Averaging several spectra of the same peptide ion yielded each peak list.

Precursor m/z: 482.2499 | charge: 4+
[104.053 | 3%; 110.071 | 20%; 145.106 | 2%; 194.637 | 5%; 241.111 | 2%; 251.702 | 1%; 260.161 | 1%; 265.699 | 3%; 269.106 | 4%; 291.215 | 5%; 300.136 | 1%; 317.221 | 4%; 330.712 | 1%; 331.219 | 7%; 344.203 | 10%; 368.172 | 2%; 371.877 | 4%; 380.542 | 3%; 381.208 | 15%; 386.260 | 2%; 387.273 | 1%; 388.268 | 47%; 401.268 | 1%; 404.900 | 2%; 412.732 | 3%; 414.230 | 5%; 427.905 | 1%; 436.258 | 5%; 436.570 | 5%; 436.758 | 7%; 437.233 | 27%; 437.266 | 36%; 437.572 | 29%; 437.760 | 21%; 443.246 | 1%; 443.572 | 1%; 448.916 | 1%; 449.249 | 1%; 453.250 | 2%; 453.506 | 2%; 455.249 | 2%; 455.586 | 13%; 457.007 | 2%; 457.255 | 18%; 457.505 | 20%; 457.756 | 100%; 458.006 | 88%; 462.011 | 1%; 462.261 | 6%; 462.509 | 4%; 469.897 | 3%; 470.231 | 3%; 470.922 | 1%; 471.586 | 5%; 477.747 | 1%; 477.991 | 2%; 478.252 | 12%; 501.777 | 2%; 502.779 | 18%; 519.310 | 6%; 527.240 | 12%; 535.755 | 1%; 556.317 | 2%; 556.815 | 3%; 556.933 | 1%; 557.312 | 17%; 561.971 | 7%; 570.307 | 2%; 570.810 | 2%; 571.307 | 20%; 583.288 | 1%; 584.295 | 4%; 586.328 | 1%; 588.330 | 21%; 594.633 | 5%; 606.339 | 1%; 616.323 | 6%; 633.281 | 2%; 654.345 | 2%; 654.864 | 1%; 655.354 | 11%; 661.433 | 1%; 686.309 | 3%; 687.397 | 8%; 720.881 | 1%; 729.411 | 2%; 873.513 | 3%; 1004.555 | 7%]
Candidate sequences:
- [iTRAQ4plex]-LK[iTRAQ4plex]MPDMHVS[Phospho]MPK[iTRAQ4plex] [almost certain]
Modified residues: an iTRAQ 4-plex tag on the N-terminus, an iTRAQ 4-plex tag on K2, phosphorylation on S9 and an iTRAQ 4-plex tag on K12; Monoisotopic mass: 1924.9704 Da; Cleavages seen: 10 of 11
Matched peaks:
  104.053 immonium M
  110.071 immonium H
  145.106 intact tag
  194.637 y2++
  241.111 int MH-CO
  260.161 y3++
  265.699 b2++
  269.106 int MH
  291.215 y1
  331.219 b3++
  344.203 y5-H3PO4++
  368.172 int MHV
  381.208 b7+++
  388.268 y2
  412.732 y6-H3PO4++
  414.230 b8+++
  457.756 precursor-H3PO4++++
  458.006 precursor-H3PO4++++ isotope
  469.897 b9+++
  470.231 b9+++ isotope
  477.747 precursor-H2O++++
  477.991 precursor-NH3++++
  478.252 y7-H3PO4++
  502.779 b6++
  519.310 y3
  527.240 y7++
  556.933 y11+++
  571.307 b7++
  584.295 y9-H3PO4++
  588.330 y4-H3PO4
  616.323 int K[iTRAQ4plex]MPD
  633.281 y9++
  655.354 b9-H3PO4++
  661.433 b3
  686.309 y4
  687.397 y5-H3PO4
  720.881 b10-H3PO4++
  873.513 b5
  1004.555 b6

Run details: Source organism: Mus musculus. Precursor fragmentation: HCD.